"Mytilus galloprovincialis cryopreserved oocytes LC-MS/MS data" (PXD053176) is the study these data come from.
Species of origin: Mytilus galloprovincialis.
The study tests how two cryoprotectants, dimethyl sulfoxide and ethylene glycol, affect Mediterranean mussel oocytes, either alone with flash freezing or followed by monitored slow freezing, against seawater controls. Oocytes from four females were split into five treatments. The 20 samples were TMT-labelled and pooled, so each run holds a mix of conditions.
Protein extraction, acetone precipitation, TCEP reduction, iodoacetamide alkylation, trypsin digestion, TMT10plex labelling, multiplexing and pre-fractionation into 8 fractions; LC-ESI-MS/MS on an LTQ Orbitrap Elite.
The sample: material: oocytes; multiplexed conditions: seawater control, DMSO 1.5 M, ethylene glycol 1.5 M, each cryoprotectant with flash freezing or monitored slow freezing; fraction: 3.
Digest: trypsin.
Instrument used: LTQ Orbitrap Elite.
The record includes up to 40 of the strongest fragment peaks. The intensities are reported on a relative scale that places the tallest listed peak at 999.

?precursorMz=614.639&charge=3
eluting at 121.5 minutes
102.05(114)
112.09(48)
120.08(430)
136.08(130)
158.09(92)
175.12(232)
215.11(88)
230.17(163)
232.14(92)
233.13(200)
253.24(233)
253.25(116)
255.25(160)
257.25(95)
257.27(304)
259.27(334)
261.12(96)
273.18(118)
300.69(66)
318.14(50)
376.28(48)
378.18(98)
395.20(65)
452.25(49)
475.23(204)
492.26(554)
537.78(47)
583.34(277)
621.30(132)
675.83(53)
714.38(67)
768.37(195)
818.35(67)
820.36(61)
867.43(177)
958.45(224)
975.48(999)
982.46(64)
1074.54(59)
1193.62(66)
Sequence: (+229.16)-VRDMEDVFEPYGR (confidence 0.99)
Modifications: a TMT 6/10/11-plex tag on the N-terminus | Molecular formula: C78[13C]4H125N20[15N]O25S | Calculated mass: 1840.8981 Da | Protein: Splicing factor, arginine/serine-rich 7 (MGAL_10B021270, A0A8B6FVC3) | Location: 20-32 | Species: Mytilus galloprovincialis | Stretches of unproven order: V1-D3, M4-E5
Fragment annotation: y_1 (175.12), y_2 (232.14), y_3 (395.20), y_4 (492.26), y_5 (621.30), y_6 (768.37), y_7 (867.43), y_8 (982.46), b_3++ (300.69), b_6 (975.48), b_7 (1074.54), b_7++ (537.78), b_9++ (675.83), y_1-NH3 (158.09), y_2-NH3 (215.11), y_3-NH3 (378.18), y_4-NH3 (475.23), b_3-NH3 (583.34), b_4-NH3 (714.38), b_6-NH3 (958.45), PY-CO internal (233.13), PY internal (261.12), PYG internal (318.14), E immonium (102.05), R-NH3 immonium (112.09), F immonium (120.08), Y immonium (136.08), intact tag (230.17)